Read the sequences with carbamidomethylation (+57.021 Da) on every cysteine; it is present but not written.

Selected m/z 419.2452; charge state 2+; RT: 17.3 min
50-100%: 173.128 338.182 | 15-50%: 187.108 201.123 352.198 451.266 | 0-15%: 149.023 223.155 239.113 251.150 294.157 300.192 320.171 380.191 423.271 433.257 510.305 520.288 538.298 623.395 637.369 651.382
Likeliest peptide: SLVTHIPA
Certainty: firm, 98%
Not ruled out: n/a
Modifications: none
Bonds covered: 4 of 7
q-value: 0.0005
Protein match: ADAMTS-like protein 2 (Adamtsl2, Q7TSK7)
Neutral mass: 836.476 Da
Specificity: one end was not made by the enzyme
Residues whose order the peaks leave open: S1-L2, T4-H5, P7-A8
Identified fragments: a2 = 173.13, y2 = 187.11, b2 = 201.12, HI-CO internal = 223.16, TH internal = 239.11, HI internal = 251.15, b3 = 300.19, VTH-H2O internal = 320.17, VTH internal = 338.18, THI internal = 352.20, LVTH internal = 451.27, a5 = 510.31, b5-H2O = 520.29, b5 = 538.30, y6 = 637.37, b6 = 651.38

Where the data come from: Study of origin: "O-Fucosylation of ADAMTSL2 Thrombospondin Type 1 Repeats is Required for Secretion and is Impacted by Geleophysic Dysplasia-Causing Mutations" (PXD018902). Organism: Mus musculus. The sample: strain: HEK293T (expression host); material: purified recombinant ADAMTSL2-Myc-6xHis protein. Protease used: chymotrypsin. These are HCD spectra acquired on Q Exactive.